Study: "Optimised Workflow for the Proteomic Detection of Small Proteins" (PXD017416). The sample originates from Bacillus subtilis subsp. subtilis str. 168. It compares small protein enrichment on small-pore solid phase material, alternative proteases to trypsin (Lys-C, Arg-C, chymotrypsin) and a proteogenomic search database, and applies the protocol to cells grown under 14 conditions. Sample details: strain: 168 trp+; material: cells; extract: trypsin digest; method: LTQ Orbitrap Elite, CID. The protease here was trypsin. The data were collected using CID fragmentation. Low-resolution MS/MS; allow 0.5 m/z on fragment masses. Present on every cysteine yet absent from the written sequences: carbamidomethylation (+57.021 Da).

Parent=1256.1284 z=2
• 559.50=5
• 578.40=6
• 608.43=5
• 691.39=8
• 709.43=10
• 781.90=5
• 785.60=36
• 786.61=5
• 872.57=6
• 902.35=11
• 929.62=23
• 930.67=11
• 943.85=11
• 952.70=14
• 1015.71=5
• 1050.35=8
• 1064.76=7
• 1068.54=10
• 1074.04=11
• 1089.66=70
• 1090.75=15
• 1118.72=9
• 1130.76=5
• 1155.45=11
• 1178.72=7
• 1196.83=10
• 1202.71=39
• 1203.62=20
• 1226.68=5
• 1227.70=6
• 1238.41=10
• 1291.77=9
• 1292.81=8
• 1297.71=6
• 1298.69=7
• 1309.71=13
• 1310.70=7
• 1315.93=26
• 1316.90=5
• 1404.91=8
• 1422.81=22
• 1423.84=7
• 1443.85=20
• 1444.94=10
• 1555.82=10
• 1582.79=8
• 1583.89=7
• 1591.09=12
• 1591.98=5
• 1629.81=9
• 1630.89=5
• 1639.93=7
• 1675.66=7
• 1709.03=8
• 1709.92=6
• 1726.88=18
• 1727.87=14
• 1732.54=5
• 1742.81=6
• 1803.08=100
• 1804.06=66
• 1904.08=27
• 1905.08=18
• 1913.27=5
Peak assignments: 559.50 y5; 785.60 y7 +PE; 872.57 y8 +S; 929.62 y9 +G; 1089.66 y10 +C; 1202.71 y11 +I; 1315.93 y12 +I; 1443.85 y13 +Q; 1591.09 y14 +F; 1803.08 y16 +PD; 902.35 y16^2+; 1904.08 y17 +T; 952.70 y17^2+; 1155.45 y20^2+ +YLE; 608.43 b5; 709.43 b6 +T; 1068.54 b9 +PDF; 1309.71 b11 +QI; 1422.81 b12 +I; 1582.79 b13 +C; 1639.93 b14 +G; 1726.88 b15 +S; 1297.71 y12-H2O; 1064.76 y19-H2O^2+; 691.39 b6-H2O; 1178.72 b10-H2O; 1291.77 b11-H2O; 1404.91 b12-H2O; 786.61 y7 isotope; 930.67 y9 isotope; 1090.75 y10 isotope; 1203.62 y11 isotope; 1310.70 b11 isotope; 1316.90 y12 isotope; 1423.84 b12 isotope; 1444.94 y13 isotope; 1583.89 b13 isotope; 1591.98 y14 isotope; 1727.87 b15 isotope; 1804.06 y16 isotope; 1905.08 y17 isotope
Putative peptide: MAYLETPDFQIICGSPELLVSK
Confidence: near certain, 99%
Close rivals: none
Mods: only the fixed ones | Monoisotopic mass: 2510.2437 Da | Cleavages seen: 12 of 21 | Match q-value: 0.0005 | Protein: Aminodeoxychorismate synthase component 1 (pabB, P28820) | Protein positions: 251-272 | Peptide ends: one end was not made by the enzyme | Order not shown by the fragments: M1-A2, Y3-E5, P7-D8, P16-E17, L18-K22